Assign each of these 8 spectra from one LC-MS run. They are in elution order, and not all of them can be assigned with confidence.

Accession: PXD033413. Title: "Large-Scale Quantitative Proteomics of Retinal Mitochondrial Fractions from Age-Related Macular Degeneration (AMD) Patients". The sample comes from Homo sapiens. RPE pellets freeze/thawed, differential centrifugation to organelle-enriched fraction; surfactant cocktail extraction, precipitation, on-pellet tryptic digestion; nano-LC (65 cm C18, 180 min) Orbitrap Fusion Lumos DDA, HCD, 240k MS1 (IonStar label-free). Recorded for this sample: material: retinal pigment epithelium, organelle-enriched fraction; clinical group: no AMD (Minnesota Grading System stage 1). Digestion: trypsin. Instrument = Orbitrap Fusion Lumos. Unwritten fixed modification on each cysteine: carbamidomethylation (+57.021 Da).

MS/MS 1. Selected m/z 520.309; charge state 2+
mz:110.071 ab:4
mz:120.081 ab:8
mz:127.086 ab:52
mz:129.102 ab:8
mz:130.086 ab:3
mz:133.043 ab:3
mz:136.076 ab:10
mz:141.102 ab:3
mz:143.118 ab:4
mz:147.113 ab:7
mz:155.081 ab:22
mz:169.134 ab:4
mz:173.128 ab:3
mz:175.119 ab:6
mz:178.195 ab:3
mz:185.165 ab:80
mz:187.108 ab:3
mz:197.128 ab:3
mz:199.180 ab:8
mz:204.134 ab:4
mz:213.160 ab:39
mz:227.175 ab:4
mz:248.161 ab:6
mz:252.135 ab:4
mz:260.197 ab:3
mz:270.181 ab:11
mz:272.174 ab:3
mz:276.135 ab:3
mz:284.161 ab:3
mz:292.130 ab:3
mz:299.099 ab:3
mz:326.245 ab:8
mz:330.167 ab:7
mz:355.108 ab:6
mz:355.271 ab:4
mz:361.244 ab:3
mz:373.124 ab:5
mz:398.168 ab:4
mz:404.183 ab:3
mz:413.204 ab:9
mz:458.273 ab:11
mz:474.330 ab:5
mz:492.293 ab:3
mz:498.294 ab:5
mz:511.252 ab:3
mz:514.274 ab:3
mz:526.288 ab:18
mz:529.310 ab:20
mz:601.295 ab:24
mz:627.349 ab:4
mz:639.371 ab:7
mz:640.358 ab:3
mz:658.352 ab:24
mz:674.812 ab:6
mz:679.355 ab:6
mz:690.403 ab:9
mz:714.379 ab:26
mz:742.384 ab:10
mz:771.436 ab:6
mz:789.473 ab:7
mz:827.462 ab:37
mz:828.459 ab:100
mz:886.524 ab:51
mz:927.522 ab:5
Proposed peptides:
1) VIILGD(-18.01)SGVGK [likely]
2) VIILGDS(-18.01)GVGK [unlikely]
Too few site-determining ions to place the modification firmly.
Peak annotations (top candidate): 129.102 y1-H2O | 130.086 y1-NH3 | 147.113 y1 | 185.165 a2 | 187.108 y2-NH3 | 204.134 y2 | 213.160 b2 | 299.099 internal GD(-18.01)SG | 326.245 b3 | 601.295 y7 | 714.379 y8 | 827.462 y9

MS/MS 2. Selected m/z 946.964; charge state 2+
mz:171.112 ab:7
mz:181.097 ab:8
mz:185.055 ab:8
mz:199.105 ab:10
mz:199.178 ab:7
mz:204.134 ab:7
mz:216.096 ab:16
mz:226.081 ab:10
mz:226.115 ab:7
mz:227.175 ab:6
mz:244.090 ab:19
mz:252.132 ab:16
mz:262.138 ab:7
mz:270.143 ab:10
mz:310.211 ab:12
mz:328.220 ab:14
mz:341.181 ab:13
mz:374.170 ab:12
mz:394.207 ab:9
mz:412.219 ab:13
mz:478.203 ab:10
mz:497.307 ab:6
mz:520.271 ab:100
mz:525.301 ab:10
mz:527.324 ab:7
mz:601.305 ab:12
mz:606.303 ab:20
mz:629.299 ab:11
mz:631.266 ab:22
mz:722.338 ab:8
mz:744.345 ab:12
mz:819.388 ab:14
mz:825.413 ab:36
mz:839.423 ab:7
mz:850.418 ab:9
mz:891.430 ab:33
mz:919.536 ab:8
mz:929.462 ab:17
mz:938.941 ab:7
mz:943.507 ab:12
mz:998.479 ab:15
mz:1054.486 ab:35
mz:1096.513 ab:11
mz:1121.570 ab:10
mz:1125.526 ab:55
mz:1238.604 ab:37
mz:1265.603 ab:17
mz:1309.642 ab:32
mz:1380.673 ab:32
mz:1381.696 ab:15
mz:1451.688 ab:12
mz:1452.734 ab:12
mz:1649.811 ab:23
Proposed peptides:
1) NEPTAAALAYGLDKSEDK [probable]
Peak annotations: 216.096 a2 | 226.081 b2-H2O | 244.090 b2 | 252.132 internal PTA-H2O | 262.138 y2 | 270.143 internal PTA | 478.203 y4 | 606.303 y5 | 825.413 y16 2+ | 839.423 b9 | 891.430 y8 | 1054.486 y9 | 1125.526 y10 | 1238.604 y11 | 1309.642 y12 | 1380.673 y13 | 1649.811 y16

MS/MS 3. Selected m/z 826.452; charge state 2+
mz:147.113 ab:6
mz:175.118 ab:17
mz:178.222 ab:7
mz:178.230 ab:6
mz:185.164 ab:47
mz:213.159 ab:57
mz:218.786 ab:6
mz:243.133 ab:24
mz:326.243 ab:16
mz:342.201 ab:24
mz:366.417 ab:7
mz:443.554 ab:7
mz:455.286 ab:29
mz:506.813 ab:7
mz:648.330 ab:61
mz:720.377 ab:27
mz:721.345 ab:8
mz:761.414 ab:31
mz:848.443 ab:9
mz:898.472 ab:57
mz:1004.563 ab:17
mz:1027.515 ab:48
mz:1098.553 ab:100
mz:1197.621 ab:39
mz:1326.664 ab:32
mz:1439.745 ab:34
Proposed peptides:
1) LVLEVAQ(+0.98)HLGESTVR [confident]
Peak annotations: 175.118 y1 | 185.164 a2 | 213.159 b2 | 243.133 internal LE | 326.243 b3 | 342.201 internal VLE | 455.286 b4 | 648.330 y6 | 720.377 y13 2+ | 761.414 y7 | 898.472 y8 | 1027.515 y9 | 1098.553 y10 | 1197.621 y11 | 1326.664 y12 | 1439.745 y13

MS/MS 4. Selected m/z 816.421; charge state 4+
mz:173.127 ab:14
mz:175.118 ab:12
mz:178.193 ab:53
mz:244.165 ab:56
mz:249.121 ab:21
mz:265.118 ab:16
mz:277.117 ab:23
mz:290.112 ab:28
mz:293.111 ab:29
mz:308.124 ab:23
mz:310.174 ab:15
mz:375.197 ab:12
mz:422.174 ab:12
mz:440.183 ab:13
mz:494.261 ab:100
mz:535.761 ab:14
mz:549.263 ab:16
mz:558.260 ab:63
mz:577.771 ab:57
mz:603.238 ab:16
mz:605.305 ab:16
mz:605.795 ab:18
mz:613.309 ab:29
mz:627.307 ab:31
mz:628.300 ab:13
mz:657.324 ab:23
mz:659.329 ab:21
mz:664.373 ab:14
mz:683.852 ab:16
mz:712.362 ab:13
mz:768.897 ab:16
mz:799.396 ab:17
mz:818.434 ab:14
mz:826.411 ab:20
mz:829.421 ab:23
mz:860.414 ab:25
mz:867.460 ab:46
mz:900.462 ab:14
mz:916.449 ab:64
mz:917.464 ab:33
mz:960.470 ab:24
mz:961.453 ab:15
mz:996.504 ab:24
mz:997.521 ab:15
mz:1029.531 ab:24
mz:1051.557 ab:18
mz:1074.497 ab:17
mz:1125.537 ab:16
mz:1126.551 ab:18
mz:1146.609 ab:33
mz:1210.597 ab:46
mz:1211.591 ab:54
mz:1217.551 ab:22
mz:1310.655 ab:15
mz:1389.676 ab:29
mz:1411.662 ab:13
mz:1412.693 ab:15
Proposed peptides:
1) FEEPRPGFHGVLGINSITGKEEPLYPSYK picked at isotope +1 [probable]
Peak annotations: 249.121 a2 | 277.117 b2 | 310.174 y2 | 494.261 y4 | 549.263 b9 2+ | 577.771 b10 2+ | 627.307 b11 2+ | 657.324 y5 | 683.852 b12 2+ | 712.362 b13 2+ | 768.897 b14 2+ | 867.460 y7 | 917.464 b17-NH3 2+ | 960.470 b8 | 996.504 y8 | 1125.537 y9 | 1310.655 y11

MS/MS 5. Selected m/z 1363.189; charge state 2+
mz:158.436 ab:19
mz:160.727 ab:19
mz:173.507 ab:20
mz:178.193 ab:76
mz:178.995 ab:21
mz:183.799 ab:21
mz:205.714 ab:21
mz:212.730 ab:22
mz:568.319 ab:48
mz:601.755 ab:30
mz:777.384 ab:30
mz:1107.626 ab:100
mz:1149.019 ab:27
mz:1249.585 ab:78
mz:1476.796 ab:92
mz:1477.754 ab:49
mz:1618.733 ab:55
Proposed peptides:
1) RKPADLQNLAPGTNPPFMTFD(-18.01)GEVK [unlikely]
2) RKPADLQNLAPGTNPPFMT(-18.01)FDGEVK [unlikely]
Too few site-determining ions to place the modification firmly.
Peak annotations (top candidate): 568.319 b5 | 777.384 y7 | 1107.626 b10 | 1249.585 y11 | 1476.796 b14 | 1618.733 y15

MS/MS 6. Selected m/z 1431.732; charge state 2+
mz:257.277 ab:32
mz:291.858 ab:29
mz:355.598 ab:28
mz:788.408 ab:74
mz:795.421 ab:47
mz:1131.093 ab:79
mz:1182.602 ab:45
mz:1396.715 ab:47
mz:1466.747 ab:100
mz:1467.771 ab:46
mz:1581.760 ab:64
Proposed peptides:
1) MLEIDPQKVNIN(+0.98)GGAVSLGHPIGMSGAR [possible]
Peak annotations: 788.408 y8 | 1131.093 y23 2+ | 1182.602 y12 | 1396.715 b12 | 1466.747 y16 | 1581.760 y17

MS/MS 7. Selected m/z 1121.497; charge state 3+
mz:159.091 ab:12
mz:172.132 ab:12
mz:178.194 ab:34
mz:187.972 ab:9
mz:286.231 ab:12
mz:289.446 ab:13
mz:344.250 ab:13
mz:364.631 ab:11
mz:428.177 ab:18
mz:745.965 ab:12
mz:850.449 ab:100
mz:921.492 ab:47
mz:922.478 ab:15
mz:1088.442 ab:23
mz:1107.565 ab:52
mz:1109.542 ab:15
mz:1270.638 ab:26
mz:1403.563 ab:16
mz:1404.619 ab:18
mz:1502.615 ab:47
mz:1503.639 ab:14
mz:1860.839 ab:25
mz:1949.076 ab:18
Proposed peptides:
1) LRSY(+79.97)EDMIGEEVPSDQYYWAPLAQHER [possible]
2) LRS(+79.97)YEDMIGEEVPSDQYYWAPLAQHER [unlikely]
Too few site-determining ions to place the modification firmly.
Peak annotations (top candidate): 159.091 immonium W | 428.177 internal PSDQ | 850.449 y7 | 921.492 y8 | 1088.442 b8 | 1107.565 y9 | 1270.638 y10 | 1403.563 b11 | 1502.615 b12 | 1503.639 y24 2+ | 1860.839 y15

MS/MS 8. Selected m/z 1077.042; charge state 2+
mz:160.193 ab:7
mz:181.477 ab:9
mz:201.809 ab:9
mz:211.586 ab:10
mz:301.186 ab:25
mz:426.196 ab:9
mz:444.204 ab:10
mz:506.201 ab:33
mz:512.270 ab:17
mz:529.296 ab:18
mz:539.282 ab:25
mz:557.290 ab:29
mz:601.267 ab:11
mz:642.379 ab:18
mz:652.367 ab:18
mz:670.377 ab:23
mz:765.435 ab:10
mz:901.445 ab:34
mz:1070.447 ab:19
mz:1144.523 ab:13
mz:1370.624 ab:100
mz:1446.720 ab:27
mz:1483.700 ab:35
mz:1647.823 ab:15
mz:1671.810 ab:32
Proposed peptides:
1) SGLGELILPENEPGSS(+27.99)IMPGK [unlikely]
2) SGLGELILPENEPGS(+27.99)SIMPGK [unlikely]
Too few site-determining ions to place the modification firmly.
Peak annotations (top candidate): 301.186 y3 | 426.196 b5-H2O | 444.204 b5 | 529.296 a6 | 539.282 b6-H2O | 557.290 b6 | 601.267 internal PGSS(+27.99)IM | 642.379 a7 | 652.367 b7-H2O | 670.377 b7 | 765.435 b8-H2O | 901.445 y9 | 1144.523 y11 | 1370.624 y13 | 1483.700 y14